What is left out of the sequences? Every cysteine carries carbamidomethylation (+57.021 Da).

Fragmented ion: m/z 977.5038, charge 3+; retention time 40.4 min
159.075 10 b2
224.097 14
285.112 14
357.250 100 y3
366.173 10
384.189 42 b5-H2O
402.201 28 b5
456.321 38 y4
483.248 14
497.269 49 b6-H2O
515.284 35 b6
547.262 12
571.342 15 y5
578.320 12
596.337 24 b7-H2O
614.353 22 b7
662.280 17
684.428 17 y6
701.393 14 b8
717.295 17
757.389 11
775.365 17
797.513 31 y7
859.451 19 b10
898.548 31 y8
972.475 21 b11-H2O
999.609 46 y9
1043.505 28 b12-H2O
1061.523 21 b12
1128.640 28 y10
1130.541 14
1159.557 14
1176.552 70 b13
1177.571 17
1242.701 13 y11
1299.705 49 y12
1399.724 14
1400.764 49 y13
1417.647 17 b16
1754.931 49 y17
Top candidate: SAGSVIVSGTMADPGSLTGNETTLLDVPLK
Certainty: firm
Chemical formula: C125H212N32O46S
Theoretical neutral mass: 2929.4954 Da
Precursor mass error: -2.0 ppm
Explained intensity: 81%
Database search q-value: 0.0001
Protein: Desiccation protectant protein like (CEY00_Acc19830, A0A2R6Q7V9)
Location: 66-95
Measured neutral mass: 2929.490 Da

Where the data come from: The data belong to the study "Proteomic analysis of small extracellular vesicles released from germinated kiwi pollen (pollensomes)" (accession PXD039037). This sample is of Actinidia chinensis origin. Sample conditions: material: extracellular vesicles from pollen; treatment: germinated pollen; medium: germination medium (10% sucrose, boric acid, calcium nitrate). Digest: trypsin. The peptides were measured on TripleTOF 6600.